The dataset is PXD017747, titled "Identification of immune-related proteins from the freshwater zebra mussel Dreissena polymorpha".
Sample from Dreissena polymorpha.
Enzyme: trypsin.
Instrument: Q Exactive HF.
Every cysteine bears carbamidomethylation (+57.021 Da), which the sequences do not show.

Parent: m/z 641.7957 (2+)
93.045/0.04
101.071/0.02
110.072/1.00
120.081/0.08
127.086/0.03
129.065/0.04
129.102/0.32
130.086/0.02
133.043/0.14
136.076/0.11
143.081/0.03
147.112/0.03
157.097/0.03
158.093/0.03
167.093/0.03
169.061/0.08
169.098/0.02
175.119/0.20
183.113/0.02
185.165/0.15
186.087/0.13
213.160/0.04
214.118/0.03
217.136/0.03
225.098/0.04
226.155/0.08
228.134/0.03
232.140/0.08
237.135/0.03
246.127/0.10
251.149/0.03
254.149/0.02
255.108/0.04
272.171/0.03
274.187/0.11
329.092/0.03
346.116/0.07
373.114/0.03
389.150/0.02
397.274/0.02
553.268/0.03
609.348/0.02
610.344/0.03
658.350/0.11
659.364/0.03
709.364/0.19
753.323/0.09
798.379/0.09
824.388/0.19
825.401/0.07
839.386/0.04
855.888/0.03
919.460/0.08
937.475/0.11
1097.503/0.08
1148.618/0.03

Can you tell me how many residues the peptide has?
11 residues.

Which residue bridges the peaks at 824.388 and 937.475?
The spacing of 113.087 matches leucine or isoleucine (L/I), whose residue mass is 113.084.

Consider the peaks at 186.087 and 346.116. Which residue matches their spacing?
The separation is 160.029, consistent with cysteine (C) with carbamidomethylation at residue mass 160.031.

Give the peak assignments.
175.119 is y1 +R | 553.268 is y4 +NTY | 709.364 is y6 +GV | 824.388 is y7 +D | 937.475 is y8 +I | 1097.503 is y9 +C | 186.087 is b2 +GQ | 346.116 is b3 +C | 919.460 is y8-H2O | 169.061 is b2-NH3 | 329.092 is b3-NH3 | 158.093 is a2 | 389.150 is internal CID | 101.071 is imm Q | 133.043 is imm C(cam) | 136.076 is imm Y

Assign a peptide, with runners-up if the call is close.
GQCIDGVNTYR 0.99

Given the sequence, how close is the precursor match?
Error -0.3 ppm vs. calculated m/z 641.7959.

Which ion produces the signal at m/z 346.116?
It is b3 at m/z 346.116: the first 3 residues (GQC), charge 1+.

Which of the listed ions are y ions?
y1, y4, y6, y7, y8 and y9.